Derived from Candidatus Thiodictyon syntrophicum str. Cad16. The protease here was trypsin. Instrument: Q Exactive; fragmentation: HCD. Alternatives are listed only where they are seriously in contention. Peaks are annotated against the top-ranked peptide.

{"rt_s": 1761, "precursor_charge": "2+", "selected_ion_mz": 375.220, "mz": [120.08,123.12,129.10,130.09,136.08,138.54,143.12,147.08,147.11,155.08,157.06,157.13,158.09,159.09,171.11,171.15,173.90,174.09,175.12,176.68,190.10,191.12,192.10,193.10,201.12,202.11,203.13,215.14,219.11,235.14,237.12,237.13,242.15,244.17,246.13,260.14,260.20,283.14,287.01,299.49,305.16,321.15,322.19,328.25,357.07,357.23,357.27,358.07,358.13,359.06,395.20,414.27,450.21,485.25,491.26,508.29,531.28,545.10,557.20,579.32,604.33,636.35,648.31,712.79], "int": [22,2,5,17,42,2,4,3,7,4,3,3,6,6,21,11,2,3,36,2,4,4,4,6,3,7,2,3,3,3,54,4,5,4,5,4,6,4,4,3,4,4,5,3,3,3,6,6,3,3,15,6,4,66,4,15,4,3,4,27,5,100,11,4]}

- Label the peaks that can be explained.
  y1 +R at 175.12; y3 +GY at 395.20; y4 +L at 508.29; y5 +A at 579.32; y6 +G at 636.35; b2 +IG at 171.11; b3 +A at 242.15; y1-NH3 at 158.09; y2-NH3 at 321.15; y4-NH3 at 491.26; y4-NH3²⁺ at 246.13; a2 at 143.12; Y immonium at 136.08

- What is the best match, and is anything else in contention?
  IGALGYR (confidence 0.99)

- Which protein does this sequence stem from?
  DUF4340 domain-containing protein (THSYN_04140, A0A2K8U3S7), residues 237 to 243.